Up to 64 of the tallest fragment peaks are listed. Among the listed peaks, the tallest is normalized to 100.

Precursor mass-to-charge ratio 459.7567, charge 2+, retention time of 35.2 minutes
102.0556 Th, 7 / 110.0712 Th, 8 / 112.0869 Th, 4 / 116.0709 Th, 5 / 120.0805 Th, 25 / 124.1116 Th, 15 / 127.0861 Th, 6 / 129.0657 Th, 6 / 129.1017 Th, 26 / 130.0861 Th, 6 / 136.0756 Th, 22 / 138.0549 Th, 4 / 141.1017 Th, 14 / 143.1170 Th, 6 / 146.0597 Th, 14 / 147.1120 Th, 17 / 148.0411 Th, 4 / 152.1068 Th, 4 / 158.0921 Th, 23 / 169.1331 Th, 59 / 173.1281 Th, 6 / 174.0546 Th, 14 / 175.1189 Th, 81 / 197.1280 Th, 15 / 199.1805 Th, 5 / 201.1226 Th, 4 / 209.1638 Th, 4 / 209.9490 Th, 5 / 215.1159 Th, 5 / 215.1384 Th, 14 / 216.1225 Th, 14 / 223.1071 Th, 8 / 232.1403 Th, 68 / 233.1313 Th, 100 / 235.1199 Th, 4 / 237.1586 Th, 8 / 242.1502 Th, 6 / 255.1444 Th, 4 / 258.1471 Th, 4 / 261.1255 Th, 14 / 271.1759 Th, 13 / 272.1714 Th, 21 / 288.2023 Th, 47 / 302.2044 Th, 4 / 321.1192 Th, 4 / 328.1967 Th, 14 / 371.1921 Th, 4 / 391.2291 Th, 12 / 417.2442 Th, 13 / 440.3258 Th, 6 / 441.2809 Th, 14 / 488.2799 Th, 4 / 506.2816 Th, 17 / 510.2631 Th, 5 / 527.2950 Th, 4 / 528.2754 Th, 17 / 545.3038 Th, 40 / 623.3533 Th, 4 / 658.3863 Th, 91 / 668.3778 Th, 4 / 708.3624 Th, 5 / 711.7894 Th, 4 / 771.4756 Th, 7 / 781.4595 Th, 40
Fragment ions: y1 at 175.1189, y2 at 288.2023, y3 at 417.2442, y4 at 545.3038, y5 at 658.3863, y6 at 771.4756, b2 at 261.1255, y1-NH3 at 158.0921, y2-NH3 at 271.1759, y4-H2O at 527.2950, y4-NH3 at 528.2754, b2-CH4SO at 197.1280, a2 at 233.1313, int. LQ at 242.1502, int. LQE at 371.1921, Imm-E at 102.0556, Imm-R-NH3 at 112.0869
Likeliest peptide: M(ox)ILQELR
Confidence in the match: 99%
Modified residues: oxidation on M1
Elemental formula: C39H71N11O12S
Monoisotopic mass: 917.5004 Da
Precursor mass error: -1.7 ppm
Explained intensity: 46%
Source protein: 2-oxoglutarate dehydrogenase, mitochondrial (PTTT1_LOCUS17809, A0A8J9X2L8)
Position in protein: 230-236
Protein's organism: Phaeodactylum tricornutum

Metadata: Taxon: Phaeodactylum tricornutum. Sample conditions: strain: Pt1 CCMP2561; material: cells; time: 7 days. Digestion enzyme: trypsin. Instrument: Q Exactive HF (fragmentation by HCD).